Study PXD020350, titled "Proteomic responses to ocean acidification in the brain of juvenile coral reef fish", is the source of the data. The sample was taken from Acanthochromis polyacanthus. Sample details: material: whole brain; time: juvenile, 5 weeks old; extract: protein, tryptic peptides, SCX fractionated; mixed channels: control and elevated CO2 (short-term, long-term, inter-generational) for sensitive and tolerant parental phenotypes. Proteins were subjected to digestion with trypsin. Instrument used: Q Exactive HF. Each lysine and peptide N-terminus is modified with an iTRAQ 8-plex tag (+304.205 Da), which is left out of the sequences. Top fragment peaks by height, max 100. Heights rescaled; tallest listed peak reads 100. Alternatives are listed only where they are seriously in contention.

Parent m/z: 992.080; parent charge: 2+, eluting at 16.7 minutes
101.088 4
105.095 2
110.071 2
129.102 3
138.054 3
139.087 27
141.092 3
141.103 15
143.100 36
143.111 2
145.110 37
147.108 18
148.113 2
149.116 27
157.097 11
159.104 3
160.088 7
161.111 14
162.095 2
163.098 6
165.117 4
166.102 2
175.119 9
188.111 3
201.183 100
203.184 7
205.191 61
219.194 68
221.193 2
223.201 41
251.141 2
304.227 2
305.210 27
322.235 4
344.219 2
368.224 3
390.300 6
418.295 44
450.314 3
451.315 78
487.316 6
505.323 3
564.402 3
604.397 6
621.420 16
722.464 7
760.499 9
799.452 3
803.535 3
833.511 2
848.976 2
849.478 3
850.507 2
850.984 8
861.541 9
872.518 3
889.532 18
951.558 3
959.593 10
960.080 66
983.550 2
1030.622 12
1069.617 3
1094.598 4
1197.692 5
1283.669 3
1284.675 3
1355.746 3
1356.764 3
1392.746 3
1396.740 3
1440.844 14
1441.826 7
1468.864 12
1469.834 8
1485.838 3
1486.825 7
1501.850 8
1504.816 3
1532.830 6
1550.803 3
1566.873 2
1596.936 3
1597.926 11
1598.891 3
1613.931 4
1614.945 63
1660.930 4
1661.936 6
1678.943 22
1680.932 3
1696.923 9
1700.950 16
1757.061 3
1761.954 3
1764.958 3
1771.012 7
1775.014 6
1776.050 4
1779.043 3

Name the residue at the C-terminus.
Lysine [K].

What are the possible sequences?
ISVREPM[Oxidation]QTGIK
Reliability: confident

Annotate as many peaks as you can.
* 305.210 = cleaved tag
* 390.300 = a1
* 418.295 = b1
* 451.315 = y1
* 487.316 = b2-H2O
* 505.323 = b2
* 564.402 = y2
* 604.397 = b3
* 621.420 = y3
* 722.464 = y4
* 760.499 = b4
* 833.511 = y5-NH3
* 861.541 = a5
* 872.518 = b5-NH3
* 889.532 = b5
* 960.080 = p-CH4SO++
* 983.550 = p-NH3++
* 1069.617 = b7-CH4SO
* 1094.598 = y7
* 1355.746 = b10-CH4SO
* 1501.850 = y11-CH4SO
* 1532.830 = b11

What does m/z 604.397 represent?
What appears at m/z 604.397 is b3, namely the first 3 residues (ISV), charge 1+.

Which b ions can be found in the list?
b1, b2, b3, b4, b5 and b11.

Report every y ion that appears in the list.
y1, y2, y3, y4 and y7.

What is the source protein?
ATP synthase subunit alpha (A0A3Q1G4F0), residues 184 to 195; it is shared, with other genes numbering 2.